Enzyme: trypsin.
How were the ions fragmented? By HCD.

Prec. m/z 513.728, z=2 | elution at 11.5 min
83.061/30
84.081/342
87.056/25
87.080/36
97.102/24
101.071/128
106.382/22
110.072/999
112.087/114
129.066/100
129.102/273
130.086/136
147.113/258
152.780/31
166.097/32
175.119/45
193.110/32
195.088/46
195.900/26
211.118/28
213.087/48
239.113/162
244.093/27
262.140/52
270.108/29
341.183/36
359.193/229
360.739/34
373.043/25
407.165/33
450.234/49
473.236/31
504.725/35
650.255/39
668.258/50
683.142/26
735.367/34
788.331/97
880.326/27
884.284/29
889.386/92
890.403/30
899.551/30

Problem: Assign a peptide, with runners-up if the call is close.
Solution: {"HTADENPDK": "99%"}

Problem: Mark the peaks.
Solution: 84.081 K-NH3 immonium; 87.056 N immonium; 110.072 H immonium; 129.102 y1-H2O; 130.086 y1-NH3; 147.113 y1; 211.118 a2; 213.087 internal-PD; 239.113 b2; 244.093 internal-EN; 262.140 y2; 341.183 y3-H2O; 359.193 y3; 407.165 b4-H2O; 473.236 y4; 504.725 parent-H2O(2+); 650.255 b6-H2O; 668.258 b6; 788.331 y7; 880.326 b8; 889.386 y8

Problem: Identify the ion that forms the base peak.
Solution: m/z 110.072 is H immonium: the immonium ion of histidine.